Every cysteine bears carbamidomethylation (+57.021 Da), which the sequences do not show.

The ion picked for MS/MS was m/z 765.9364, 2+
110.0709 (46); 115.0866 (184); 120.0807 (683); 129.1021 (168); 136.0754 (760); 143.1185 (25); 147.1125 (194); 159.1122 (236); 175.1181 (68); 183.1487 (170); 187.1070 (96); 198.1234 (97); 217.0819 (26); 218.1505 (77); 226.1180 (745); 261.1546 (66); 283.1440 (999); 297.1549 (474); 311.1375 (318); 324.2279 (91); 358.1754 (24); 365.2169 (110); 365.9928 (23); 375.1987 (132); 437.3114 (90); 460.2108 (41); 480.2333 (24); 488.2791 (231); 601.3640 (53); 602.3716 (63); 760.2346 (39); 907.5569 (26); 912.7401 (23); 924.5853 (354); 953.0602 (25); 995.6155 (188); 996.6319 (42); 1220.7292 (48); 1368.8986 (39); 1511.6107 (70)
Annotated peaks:
y1 147.1125
y2 261.1546
y3 375.1987
y4 488.2791
y5 601.3640
y8 924.5853
y9 995.6155
y11 1220.7292
b2 311.1375
y1-H2O 129.1021
y3-NH3 358.1754
y8-NH3 907.5569
a2 283.1440
internal PQ-CO 198.1234
internal PQ 226.1180
internal PQA 297.1549
internal PIL 324.2279
internal PILL 437.3114
imm F 120.0807
imm Y 136.0754
Peptide candidates:
1. YFPQAPILLLNNK (99%)
Modified residues: none | Calculated monoisotopic mass: 1529.8606 Da | Error: -1.5 ppm | Explained intensity: 80% | Cleavages seen: 8 of 12 | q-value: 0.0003 | Residues whose order the peaks leave open: Y1-F2, P3-Q4, P6-L8

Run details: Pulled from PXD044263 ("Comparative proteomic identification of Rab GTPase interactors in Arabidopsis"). Material from Arabidopsis thaliana was analysed. Sample conditions: strain: Col-0; material: roots; treatment: naphthyl acetic acid; dose: 5 µM; time: 3 days after treatment (17 days growth); medium: 0.3x Murashige and Skoog, 1% sucrose, liquid; extract: anti-GFP co-immunoprecipitation of crosslinked microsomes. The proteins had been digested by trypsin. Spectrometer: Q Exactive.